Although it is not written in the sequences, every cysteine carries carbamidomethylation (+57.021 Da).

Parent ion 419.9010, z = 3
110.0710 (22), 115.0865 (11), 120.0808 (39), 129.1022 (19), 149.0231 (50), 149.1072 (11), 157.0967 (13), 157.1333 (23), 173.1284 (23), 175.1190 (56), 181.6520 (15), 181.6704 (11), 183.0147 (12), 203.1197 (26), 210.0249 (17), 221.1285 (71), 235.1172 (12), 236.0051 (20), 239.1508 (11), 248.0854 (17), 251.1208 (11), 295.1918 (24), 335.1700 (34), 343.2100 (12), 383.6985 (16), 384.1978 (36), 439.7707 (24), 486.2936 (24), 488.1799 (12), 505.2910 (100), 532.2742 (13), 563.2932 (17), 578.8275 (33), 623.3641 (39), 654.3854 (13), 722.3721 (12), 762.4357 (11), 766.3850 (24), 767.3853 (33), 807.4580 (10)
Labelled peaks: 110.0710 immonium H; 120.0808 immonium F; 175.1190 y_1; 221.1285 a_2; 439.7707 y_7^2+; 505.2910 y_8^2+; 578.8275 y_9^2+; 623.3641 y_5; 762.4357 y_6-NH3
Best hit: TFMVRPTHIR [0.99]
PTMs: none
Elemental formula: C56H92N18O13S
Matched intensity: 40%
Neutral mass: 1256.681 Da

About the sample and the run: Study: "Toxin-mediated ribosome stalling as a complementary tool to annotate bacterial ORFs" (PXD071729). Sample origin: Mycobacterium tuberculosis H37Rv. The digest was prepared with trypsin. Tandem mass spectra were obtained on Orbitrap Eclipse.